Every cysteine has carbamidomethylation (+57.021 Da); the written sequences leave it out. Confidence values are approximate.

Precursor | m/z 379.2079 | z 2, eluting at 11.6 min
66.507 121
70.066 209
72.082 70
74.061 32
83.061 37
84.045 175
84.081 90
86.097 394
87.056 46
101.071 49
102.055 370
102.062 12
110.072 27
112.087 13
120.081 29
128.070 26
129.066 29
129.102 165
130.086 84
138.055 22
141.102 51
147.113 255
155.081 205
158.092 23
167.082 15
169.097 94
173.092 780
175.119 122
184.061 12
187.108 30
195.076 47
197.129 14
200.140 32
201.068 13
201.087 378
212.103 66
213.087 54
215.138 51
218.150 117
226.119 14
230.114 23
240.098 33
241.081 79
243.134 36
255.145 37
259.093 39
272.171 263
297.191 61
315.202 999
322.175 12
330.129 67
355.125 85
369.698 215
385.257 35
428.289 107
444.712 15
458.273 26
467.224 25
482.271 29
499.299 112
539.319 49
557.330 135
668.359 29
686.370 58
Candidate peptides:
1. AEEIPAK [0.70]
2. AEELPAK [0.30]
Mass alone cannot separate the I and L versions.
Measured neutral mass: 756.401 Da
Interpreted peaks for the first candidate: y3 = 315.202; a2 = 173.092; immonium L/I = 86.097; b2 = 201.087; immonium E = 102.055; y1 = 147.113; immonium P = 70.066; immonium E-18 = 84.045; y1-18 = 129.102; y5 = 557.330; y2 = 218.150; y4 = 428.289; internal PA = 169.097; immonium K-17 = 84.081; y1-17 = 130.086; internal EE-18 = 241.081; b3 = 330.129; y3-18 = 297.191; y6 = 686.370; internal PA-28 = 141.102; internal EI-28 = 215.138; y5-18 = 539.319; internal EE = 259.093; internal EI = 243.134; y2-18 = 200.140; y6-18 = 668.359

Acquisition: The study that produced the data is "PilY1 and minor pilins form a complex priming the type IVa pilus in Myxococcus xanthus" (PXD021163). Derived from Myxococcus xanthus DK 1622. Recorded for this sample: strain: DK1622 derivative. Digestion protease: trypsin. Measurements were performed with Q Exactive as the instrument.